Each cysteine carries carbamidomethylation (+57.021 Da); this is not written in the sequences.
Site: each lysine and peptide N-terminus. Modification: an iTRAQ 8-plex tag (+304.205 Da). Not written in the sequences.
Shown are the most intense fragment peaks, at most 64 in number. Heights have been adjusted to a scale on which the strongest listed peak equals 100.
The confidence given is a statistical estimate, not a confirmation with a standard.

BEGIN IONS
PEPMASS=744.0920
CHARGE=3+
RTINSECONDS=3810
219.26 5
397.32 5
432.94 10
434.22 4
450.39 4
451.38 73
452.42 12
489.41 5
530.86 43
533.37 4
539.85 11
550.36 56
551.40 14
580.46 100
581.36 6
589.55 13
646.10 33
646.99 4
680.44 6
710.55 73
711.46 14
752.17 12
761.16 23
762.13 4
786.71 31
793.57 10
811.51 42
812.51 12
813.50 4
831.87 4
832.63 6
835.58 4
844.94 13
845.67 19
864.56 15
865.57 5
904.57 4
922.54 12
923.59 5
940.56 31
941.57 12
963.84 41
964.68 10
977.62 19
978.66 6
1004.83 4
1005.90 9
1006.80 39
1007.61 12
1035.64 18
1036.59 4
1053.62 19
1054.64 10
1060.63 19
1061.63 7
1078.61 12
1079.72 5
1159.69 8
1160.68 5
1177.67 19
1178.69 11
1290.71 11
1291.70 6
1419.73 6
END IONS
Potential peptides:
  EVM[Oxidation]LALTVLETCVK 99%
PTMs: oxidation on M3
Molecular formula: C84[13C]14H172N22[15N]2O29S2
Calculated monoisotopic mass: 2229.2574 Da
Mass error: -1.4 ppm
Explained intensity: 75%
Bonds covered: 12 of 13
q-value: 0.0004
Residues the ladder does not order: V2-M3
Ion assignments: 432.94 -> b5++, 434.22 -> b1, 451.38 -> y1, 452.42 -> y1 13C, 530.86 -> b7-H2O++, 539.85 -> b7++, 550.36 -> y2, 551.40 -> y2 13C, 580.46 -> b8-H2O++, 589.55 -> b8++, 646.10 -> b9++, 680.44 -> b3, 710.55 -> y3 or b10++, 752.17 -> b11-H2O++, 761.16 -> b11++, 793.57 -> b4, 811.51 -> y4, 812.51 -> y4 13C, 864.56 -> b5, 865.57 -> b5 13C, 922.54 -> y5-H2O, 940.56 -> y5, 941.57 -> y5 13C, 977.62 -> b6, 978.66 -> b6 13C, 1035.64 -> y6-H2O, 1053.62 -> y6, 1054.64 -> y6 13C, 1060.63 -> b7-H2O, 1061.63 -> b7-H2O 13C, 1078.61 -> b7, 1079.72 -> b7 13C, 1159.69 -> b8-H2O, 1160.68 -> b8-H2O 13C, 1177.67 -> b8, 1178.69 -> b8 13C, 1290.71 -> b9, 1291.70 -> b9 13C

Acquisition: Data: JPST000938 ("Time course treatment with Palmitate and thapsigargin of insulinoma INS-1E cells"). Taxonomy: Rattus rattus. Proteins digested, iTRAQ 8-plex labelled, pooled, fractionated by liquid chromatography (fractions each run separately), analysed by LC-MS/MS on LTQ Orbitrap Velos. Conditions of this sample: material: INS-1E insulinoma cells; strain: INS-1E. enzyme=trypsin. Spectra were acquired by CID fragmentation; the instrument was LTQ Orbitrap Velos. Fragment tolerance: 0.5 m/z.